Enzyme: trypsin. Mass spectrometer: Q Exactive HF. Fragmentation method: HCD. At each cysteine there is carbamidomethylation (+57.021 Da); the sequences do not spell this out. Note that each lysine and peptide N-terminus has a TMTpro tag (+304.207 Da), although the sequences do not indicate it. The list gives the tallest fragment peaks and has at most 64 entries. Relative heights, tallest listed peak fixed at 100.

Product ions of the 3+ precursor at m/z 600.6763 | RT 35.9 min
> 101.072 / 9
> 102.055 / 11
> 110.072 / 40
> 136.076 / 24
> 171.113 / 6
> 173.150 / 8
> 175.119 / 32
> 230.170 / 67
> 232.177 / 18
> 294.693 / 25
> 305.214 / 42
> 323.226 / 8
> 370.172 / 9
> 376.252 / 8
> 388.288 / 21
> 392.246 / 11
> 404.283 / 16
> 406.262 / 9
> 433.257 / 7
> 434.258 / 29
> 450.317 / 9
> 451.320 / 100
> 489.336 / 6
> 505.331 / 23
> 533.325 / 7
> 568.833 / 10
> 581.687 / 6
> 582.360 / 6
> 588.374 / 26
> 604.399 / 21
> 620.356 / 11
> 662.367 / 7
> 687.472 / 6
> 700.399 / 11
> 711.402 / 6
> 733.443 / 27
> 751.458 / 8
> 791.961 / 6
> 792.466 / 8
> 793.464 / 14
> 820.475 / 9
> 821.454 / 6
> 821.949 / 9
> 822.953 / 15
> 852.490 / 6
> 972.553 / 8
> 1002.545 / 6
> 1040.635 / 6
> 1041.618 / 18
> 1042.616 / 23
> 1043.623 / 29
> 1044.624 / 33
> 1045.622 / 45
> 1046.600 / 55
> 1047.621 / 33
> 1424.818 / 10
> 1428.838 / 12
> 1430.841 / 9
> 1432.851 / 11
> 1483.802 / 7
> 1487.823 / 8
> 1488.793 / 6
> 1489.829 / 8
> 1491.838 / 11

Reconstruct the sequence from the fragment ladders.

Taking the precursor at m/z 600.6763 with its charge of 3+, we get a neutral mass of 1799.007 Da.

y series read C-terminus first; origin at water plus a proton (19.018):
y1 451.320: +432.302 = K(+304.21)
y2 588.374: +137.054 = H
y4 852.490: +264.116 = a gap consistent with T + Y
Gap from the last y ion to MH+: 947.52 = residues left unassigned

b series, reading in from the N-terminus, initial value a proton (1.007):
b1 404.283: +403.276 = V with the terminal +304.21
b2 505.331: +101.048 = T
b3 604.399: +99.068 = V
b4 733.443: +129.044 = E
b5 820.475: +87.032 = S

Between the cleavages of b 820.475 and y 852.490, by the precursor mass: 128.06 = Q

From these steps alone: VTVESQ{264.116}HK.

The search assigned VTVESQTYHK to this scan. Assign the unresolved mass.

TY weighs 264.111, for the gap of 264.116.
Whole peptide: calculated 1799.007 Da, measured 1799.007.

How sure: near certain
Peak annotations: y1 +K 451.32, y2 +H 588.37, y2^2 294.69, y4 +TY 852.49, b1 +V 404.28, b2 +T 505.33, b3 +V 604.40, b4 +E 733.44, b5 +S 820.48, immonium Q 101.07, immonium E 102.06, immonium H 110.07, immonium Y 136.08, intact tag 305.21